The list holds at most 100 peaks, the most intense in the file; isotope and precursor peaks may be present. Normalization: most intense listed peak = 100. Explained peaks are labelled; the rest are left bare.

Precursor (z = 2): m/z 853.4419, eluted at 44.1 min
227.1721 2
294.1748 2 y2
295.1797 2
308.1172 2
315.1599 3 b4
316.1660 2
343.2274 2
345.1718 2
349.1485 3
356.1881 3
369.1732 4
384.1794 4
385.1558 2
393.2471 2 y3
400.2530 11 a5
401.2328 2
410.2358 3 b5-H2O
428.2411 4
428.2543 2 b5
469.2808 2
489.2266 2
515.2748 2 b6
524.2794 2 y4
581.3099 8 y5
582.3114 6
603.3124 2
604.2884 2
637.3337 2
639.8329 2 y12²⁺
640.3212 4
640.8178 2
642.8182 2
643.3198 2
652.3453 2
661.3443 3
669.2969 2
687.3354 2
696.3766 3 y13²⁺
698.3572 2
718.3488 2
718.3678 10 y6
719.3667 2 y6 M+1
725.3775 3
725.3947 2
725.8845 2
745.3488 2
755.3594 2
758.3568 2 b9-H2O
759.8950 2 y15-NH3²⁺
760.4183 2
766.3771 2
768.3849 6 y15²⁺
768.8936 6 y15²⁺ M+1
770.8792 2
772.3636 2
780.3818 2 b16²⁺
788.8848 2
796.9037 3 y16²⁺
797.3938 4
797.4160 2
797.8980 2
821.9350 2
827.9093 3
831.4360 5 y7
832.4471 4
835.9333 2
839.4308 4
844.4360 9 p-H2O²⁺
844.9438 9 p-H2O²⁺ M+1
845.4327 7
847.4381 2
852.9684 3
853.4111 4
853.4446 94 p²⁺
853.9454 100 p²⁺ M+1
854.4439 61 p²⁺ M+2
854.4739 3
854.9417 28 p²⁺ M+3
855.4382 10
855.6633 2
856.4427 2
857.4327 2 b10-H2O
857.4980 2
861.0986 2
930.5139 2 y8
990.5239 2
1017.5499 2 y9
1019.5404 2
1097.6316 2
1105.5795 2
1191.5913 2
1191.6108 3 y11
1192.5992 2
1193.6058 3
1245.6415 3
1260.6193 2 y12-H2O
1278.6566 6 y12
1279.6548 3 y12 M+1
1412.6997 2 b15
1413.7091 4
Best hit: LGSGISSSSVLHGMVFK
Confidence: confident
Other possibilities: -
Modified residues: none
Monoisotopic mass: 1704.8869 Da
Precursor error: -10.3 ppm
Explained intensity: 70%
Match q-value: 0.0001
Precursor neutral mass: 1704.869 Da
Specificity: one end was not made by the enzyme
Order not fixed by the main ion series: S3-G4

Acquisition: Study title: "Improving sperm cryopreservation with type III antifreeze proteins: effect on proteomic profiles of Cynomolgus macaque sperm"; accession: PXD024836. Experimental condition: organism: Macaca fascicularis; material: sperm. The proteins were cleaved with trypsin. Instrument: timsTOF Pro.